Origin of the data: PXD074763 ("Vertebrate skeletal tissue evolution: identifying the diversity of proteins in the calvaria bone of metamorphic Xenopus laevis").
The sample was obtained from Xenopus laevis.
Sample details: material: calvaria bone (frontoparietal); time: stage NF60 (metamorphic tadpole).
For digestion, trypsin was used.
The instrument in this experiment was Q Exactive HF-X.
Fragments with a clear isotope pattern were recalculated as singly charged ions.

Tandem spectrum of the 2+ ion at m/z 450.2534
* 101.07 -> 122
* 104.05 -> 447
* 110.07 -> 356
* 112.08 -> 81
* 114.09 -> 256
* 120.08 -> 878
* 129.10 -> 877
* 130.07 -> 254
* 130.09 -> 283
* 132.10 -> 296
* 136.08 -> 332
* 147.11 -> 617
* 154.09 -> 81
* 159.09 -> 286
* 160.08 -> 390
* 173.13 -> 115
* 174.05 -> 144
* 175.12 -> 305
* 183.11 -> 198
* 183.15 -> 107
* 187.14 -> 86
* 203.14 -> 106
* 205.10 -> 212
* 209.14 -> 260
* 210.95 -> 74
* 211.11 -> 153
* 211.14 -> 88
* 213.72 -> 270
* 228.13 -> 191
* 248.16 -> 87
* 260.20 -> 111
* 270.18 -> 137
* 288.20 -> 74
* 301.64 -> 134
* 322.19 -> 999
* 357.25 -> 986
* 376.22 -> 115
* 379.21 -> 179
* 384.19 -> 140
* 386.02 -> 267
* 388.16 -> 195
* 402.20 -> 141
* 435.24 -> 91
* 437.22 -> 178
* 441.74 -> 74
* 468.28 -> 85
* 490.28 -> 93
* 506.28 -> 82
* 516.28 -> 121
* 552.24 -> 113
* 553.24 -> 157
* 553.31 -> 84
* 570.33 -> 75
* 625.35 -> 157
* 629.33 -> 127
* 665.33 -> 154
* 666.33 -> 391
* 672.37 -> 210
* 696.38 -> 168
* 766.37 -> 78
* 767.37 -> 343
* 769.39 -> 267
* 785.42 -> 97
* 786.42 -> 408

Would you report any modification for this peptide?
Modifications to report: none.

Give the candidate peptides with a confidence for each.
{"LNWEPLK": 0.99}

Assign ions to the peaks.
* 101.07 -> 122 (unknown)
* 104.05 -> 447 (unknown)
* 110.07 -> 356 (unknown)
* 112.08 -> 81 (unknown)
* 114.09 -> 256 (unknown)
* 120.08 -> 878 (unknown)
* 129.10 -> 877 (y1-H2O)
* 130.07 -> 254 (unknown)
* 130.09 -> 283 (y1-NH3)
* 132.10 -> 296 (unknown)
* 136.08 -> 332 (unknown)
* 147.11 -> 617 (y1)
* 154.09 -> 81 (unknown)
* 159.09 -> 286 (immonium W)
* 160.08 -> 390 (unknown)
* 173.13 -> 115 (unknown)
* 174.05 -> 144 (unknown)
* 175.12 -> 305 (unknown)
* 183.11 -> 198 (unknown)
* 183.15 -> 107 (unknown)
* 187.14 -> 86 (unknown)
* 203.14 -> 106 (unknown)
* 205.10 -> 212 (unknown)
* 209.14 -> 260 (unknown)
* 210.95 -> 74 (unknown)
* 211.11 -> 153 (b2-NH3)
* 211.14 -> 88 (unknown)
* 213.72 -> 270 (unknown)
* 228.13 -> 191 (b2)
* 248.16 -> 87 (unknown)
* 260.20 -> 111 (y2)
* 270.18 -> 137 (unknown)
* 288.20 -> 74 (unknown)
* 301.64 -> 134 (unknown)
* 322.19 -> 999 (unknown)
* 357.25 -> 986 (y3)
* 376.22 -> 115 (unknown)
* 379.21 -> 179 (unknown)
* 384.19 -> 140 (unknown)
* 386.02 -> 267 (unknown)
* 388.16 -> 195 (unknown)
* 402.20 -> 141 (unknown)
* 435.24 -> 91 (unknown)
* 437.22 -> 178 (unknown)
* 441.74 -> 74 (p-NH3++)
* 468.28 -> 85 (y4-H2O)
* 490.28 -> 93 (unknown)
* 506.28 -> 82 (unknown)
* 516.28 -> 121 (unknown)
* 552.24 -> 113 (unknown)
* 553.24 -> 157 (unknown)
* 553.31 -> 84 (unknown)
* 570.33 -> 75 (unknown)
* 625.35 -> 157 (unknown)
* 629.33 -> 127 (unknown)
* 665.33 -> 154 (unknown)
* 666.33 -> 391 (unknown)
* 672.37 -> 210 (y5)
* 696.38 -> 168 (unknown)
* 766.37 -> 78 (unknown)
* 767.37 -> 343 (unknown)
* 769.39 -> 267 (y6-NH3)
* 785.42 -> 97 (unknown)
* 786.42 -> 408 (y6)

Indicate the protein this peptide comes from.
Glutathione peroxidase (gpx3.S, A0A8J0PX46), residues 173 to 179; the same sequence is also encoded elsewhere (other genes: 2).

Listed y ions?
y1, y2, y3, y5 and y6.

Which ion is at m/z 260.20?
m/z 260.20 corresponds to y2, i.e. the last 2 residues (LK), charge 1+.